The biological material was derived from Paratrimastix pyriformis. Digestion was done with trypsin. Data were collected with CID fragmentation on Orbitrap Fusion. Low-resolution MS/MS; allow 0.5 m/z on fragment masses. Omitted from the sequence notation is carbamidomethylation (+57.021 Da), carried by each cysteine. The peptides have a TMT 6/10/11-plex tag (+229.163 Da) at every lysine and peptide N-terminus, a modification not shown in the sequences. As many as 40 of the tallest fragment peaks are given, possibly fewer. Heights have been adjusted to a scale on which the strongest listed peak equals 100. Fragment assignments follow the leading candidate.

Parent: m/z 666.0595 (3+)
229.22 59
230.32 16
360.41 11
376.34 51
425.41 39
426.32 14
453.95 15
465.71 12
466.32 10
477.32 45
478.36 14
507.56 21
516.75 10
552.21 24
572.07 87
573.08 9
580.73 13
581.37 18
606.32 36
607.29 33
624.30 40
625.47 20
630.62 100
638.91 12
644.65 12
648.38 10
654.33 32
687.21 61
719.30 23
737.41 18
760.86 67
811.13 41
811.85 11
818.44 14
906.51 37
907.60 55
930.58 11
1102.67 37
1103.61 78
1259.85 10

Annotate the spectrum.
- 376.34: y1
- 465.71: b6++
- 477.32: y2
- 478.36: y2 13C
- 516.75: b7++
- 572.07: b8-H2O++
- 580.73: b8++
- 606.32: y3-H2O
- 624.30: y3
- 625.47: y3 13C
- 630.62: b9++
- 687.21: b10++
- 737.41: y4
- 760.86: b11++
- 811.13: b12++
- 818.44: y5-H2O
- 930.58: b6
- 1259.85: b9

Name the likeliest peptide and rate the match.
{"FMVPLLTEVLM[+15.9949]TK": "secure"}

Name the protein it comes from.
Importin subunit beta-1 (PAPYR_1451, A0ABQ8USY4), residues 322 to 334.

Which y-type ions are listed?
y1, y2, y3 and y4.

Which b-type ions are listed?
b6, b7, b8, b9, b10, b11 and b12.